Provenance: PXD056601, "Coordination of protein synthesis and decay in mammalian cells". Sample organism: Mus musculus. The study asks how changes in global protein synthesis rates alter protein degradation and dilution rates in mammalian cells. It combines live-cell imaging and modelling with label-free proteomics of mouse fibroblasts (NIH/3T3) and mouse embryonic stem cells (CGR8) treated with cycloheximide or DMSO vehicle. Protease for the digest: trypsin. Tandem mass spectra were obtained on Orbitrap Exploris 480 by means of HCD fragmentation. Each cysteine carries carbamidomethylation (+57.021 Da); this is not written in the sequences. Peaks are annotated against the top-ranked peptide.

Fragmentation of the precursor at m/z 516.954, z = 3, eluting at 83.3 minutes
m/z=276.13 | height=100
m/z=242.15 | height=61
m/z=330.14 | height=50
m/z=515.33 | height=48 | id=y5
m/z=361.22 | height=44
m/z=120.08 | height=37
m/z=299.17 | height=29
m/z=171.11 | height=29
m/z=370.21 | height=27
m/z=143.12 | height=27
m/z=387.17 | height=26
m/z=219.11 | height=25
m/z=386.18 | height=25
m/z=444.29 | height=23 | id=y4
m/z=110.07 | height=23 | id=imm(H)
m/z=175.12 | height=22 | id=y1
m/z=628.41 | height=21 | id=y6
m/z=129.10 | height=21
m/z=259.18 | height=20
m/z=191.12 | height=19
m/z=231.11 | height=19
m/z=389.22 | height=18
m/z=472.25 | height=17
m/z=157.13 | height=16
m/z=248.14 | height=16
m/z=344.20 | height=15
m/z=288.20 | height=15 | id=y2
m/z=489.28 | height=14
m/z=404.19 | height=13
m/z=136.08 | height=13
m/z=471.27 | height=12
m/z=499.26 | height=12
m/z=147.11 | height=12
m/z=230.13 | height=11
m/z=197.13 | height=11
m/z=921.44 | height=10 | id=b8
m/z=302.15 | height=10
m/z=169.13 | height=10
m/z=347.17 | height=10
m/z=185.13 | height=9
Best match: KHQDPDSLIAGVIR
P(correct): 90%
Other possibilities: none close
Molecular formula: C67H113N21O21
Calculated mass: 1547.8420 Da
Matched intensity: 17%
Cleavages seen: 5 of 13
Organism: Mus musculus